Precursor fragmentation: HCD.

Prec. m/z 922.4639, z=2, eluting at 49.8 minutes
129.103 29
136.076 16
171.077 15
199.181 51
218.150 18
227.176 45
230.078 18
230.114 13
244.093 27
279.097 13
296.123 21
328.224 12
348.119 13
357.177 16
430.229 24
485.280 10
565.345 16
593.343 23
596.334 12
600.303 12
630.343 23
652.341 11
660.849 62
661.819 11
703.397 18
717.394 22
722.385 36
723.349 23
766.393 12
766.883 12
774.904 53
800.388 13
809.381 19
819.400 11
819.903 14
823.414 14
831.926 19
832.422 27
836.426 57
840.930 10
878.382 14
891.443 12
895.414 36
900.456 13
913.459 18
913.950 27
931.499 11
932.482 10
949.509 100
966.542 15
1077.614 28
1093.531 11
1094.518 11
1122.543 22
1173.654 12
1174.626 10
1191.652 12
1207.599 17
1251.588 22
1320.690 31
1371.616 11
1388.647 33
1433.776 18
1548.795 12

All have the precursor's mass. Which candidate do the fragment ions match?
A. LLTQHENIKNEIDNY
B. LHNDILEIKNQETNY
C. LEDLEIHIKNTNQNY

The answer is A, LLTQHENIKNEIDNY. Matches (b and y ions) = 22 for A, 4 for B and 4 for C.

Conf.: 99%
Assigned peaks: y2 (296.123), y7 (895.414), y9 (1122.543), y10 (1251.588), y11 (1388.647), y13^2 (809.381), b2 (227.176), b3 (328.224), b5 (593.343), b6 (722.385), b7 (836.426), b8 (949.509), b9 (1077.614), b10 (1191.652), b10^2 (596.334), b11 (1320.690), b11^2 (660.849), b12 (1433.776), b12^2 (717.394), b13 (1548.795), b13^2 (774.904), b14^2 (831.926), y2-NH3 (279.097), y7-NH3 (878.382), y11-NH3 (1371.616), b7-NH3 (819.400), b8-H2O (931.499), b8-NH3 (932.482), b10-H2O (1173.654), b10-NH3 (1174.626), b11-NH3^2 (652.341), b13-NH3^2 (766.393), b14-NH3^2 (823.414), a2 (199.181), a5 (565.345), p-H2O^2 (913.459), p-NH3^2 (913.950), DN internal (230.078), TQ internal (230.114), EN internal (244.093), ENI internal (357.177), Imm-Y (136.076), b14^2 isotope (832.422)